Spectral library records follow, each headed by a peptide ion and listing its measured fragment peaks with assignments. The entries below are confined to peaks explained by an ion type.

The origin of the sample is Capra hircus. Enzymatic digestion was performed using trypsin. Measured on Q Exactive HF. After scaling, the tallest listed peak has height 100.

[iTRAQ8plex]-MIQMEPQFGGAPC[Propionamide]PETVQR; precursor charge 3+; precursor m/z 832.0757
101.071; 16 (immonium Q) | 102.055; 12 (immonium E) | 104.053; 16 (immonium M) | 175.119; 29 (y1) | 198.124; 16 (internal PQ-CO) | 205.097; 13 (internal FG) | 226.119; 71 (internal PQ) | 244.111; 59 (internal PC[Propionamide]-CO) | 262.119; 17 (internal FGG) | 272.106; 39 (internal PC[Propionamide])
286.151; 9 (y2-NH3) | 328.152; 12 (internal PET) | 373.192; 9 (internal IQM) | 408.255; 10 (a1) | 436.249; 100 (b1) | 503.295; 26 (y4) | 521.338; 11 (a2) | 549.333; 56 (b2) | 632.335; 8 (y5) | 677.392; 82 (b3)
712.361; 11 (y6-NH3) | 729.389; 87 (y6) | 780.441; 9 (a4) | 808.432; 40 (b4) | 903.433; 11 (y7) | 909.479; 16 (a5) | 937.474; 81 (b5) | 1000.488; 96 (y8) | 1128.545; 11 (y10) | 1162.583; 14 (b7)
1185.567; 27 (y11) | 1332.634; 14 (y12)
Confidence in the match: very likely, 90%

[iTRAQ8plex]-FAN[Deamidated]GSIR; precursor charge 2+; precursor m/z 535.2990
112.087; 7 (immonium R-NH3) | 158.092; 14 (y1-NH3) | 175.119; 60 (y1) | 271.176; 13 (y2-NH3) | 288.203; 10 (y2) | 414.246; 6 (y4-H2O) | 415.229; 8 (y4-NH3) | 424.281; 7 (a1) | 432.256; 100 (y4) | 452.277; 22 (b1)
523.315; 8 (b2) | 547.283; 14 (y5) | 618.321; 21 (y6) | 638.341; 15 (b3) | 695.364; 10 (b4) | 754.399; 8 (a5) | 764.384; 9 (b5-H2O) | 782.395; 12 (b5)
Confidence in the match: near certain, 99%